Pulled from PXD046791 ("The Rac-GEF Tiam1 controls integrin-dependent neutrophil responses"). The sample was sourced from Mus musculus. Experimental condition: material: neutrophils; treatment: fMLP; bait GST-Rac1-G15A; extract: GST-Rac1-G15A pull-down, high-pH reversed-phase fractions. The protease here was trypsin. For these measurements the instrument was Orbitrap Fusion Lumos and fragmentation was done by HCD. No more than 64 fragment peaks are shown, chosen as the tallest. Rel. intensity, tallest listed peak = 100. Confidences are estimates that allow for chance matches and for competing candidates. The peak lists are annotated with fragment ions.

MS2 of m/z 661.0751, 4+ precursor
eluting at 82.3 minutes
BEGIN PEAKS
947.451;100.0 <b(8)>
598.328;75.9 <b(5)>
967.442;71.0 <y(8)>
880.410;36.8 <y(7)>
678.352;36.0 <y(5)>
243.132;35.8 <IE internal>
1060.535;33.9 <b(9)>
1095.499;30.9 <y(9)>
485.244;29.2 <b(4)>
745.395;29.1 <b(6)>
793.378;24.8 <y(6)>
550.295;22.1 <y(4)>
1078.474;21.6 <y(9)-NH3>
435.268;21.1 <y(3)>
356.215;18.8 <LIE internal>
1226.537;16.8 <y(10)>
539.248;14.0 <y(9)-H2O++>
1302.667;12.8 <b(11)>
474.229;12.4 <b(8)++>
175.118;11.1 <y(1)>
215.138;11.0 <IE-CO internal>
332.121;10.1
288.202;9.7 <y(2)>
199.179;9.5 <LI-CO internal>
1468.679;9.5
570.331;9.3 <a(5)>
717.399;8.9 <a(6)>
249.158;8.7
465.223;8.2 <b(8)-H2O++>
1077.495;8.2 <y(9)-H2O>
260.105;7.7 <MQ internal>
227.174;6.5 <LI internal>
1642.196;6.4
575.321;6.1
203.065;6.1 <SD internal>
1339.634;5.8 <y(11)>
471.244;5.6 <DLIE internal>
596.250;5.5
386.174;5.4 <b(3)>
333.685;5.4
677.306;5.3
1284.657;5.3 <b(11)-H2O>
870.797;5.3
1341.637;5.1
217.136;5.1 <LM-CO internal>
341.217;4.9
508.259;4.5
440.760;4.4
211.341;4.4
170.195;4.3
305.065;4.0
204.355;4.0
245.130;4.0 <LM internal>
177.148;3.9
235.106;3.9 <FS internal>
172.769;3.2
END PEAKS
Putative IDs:
  NRDVLFSDLIELMQSSDQDFLR (99%)
Precursor error: -5.3 ppm
Intensity explained: 88%
Cleavages seen: 17 of 21